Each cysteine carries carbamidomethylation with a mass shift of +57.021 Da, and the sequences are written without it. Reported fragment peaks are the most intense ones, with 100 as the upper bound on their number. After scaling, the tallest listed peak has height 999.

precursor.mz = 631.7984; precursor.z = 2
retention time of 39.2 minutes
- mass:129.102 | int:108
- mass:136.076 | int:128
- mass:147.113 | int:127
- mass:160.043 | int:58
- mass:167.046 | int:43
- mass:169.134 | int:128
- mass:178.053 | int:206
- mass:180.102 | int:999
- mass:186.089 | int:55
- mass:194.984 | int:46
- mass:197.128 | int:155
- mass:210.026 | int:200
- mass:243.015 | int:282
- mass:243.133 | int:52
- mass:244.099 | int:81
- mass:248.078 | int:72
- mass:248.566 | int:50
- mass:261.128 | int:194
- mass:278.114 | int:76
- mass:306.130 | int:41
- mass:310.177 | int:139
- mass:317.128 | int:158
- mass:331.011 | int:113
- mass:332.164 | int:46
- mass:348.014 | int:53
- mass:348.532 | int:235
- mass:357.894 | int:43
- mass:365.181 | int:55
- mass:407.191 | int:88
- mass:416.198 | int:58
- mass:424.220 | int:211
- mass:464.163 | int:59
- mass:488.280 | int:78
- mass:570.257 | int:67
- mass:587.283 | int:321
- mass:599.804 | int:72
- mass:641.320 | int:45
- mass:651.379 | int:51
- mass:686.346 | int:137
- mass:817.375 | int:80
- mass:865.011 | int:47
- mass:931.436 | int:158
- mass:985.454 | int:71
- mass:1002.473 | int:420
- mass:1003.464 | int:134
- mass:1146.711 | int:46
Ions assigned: y1 = 147.11 | y2 = 310.18 | y3 = 424.22 | y4 = 587.28 | y5 = 686.35 | y7 = 931.44 | y8 = 1002.47 | b2 = 261.13 | b3 = 332.16 | y1-H2O = 129.10 | y3-NH3 = 407.19 | y4-NH3 = 570.26 | y8-NH3 = 985.45 | b2-CH4SO = 197.13 | p-CH4SO²⁺ = 599.80 | internal ANM = 317.13 | internal ANMV = 416.20 | internal M[+15.9949]ANM = 464.16 | imm. Y = 136.08
Candidate: LM[+15.9949]ANMVYNYK
Confidence: 99%
Mods: oxidation on M2
Molecular formula: C56H87N13O16S2
Calculated monoisotopic mass: 1261.5835 Da
Matched intensity: 45%
Cleavages seen: 7 of 9
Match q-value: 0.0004
Precursor neutral mass: 1261.582 Da

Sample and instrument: The proteins were cleaved with trypsin. The instrument was Q Exactive, and the fragmentation method was HCD.